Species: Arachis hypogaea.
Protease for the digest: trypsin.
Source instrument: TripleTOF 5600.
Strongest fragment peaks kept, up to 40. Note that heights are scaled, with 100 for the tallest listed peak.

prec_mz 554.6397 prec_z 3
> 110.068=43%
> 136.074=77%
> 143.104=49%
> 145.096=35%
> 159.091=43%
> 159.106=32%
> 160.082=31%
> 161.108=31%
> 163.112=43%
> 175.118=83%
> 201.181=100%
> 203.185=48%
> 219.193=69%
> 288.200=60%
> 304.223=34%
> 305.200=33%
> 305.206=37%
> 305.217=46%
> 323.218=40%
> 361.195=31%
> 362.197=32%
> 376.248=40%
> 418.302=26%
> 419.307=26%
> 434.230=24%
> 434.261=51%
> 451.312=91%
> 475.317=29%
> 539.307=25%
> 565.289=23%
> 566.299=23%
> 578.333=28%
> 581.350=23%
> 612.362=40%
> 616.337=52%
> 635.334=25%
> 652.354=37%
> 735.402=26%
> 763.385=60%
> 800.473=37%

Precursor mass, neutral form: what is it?
The neutral mass is 1660.897 Da, from (m/z − 1.00728) × 3.

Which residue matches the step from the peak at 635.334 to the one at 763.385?
Between the peaks lies a gap of 128.051, matching glutamine (Q), for which the residue mass is 128.059.

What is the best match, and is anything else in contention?
* (itraq8)-ESNQVALNVDLR | confident

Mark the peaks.
- 175.118: y1
- 288.200: y2
- 763.385: b4
- 616.337: y5
- 434.261: b1
- 800.473: y7
- 635.334: b3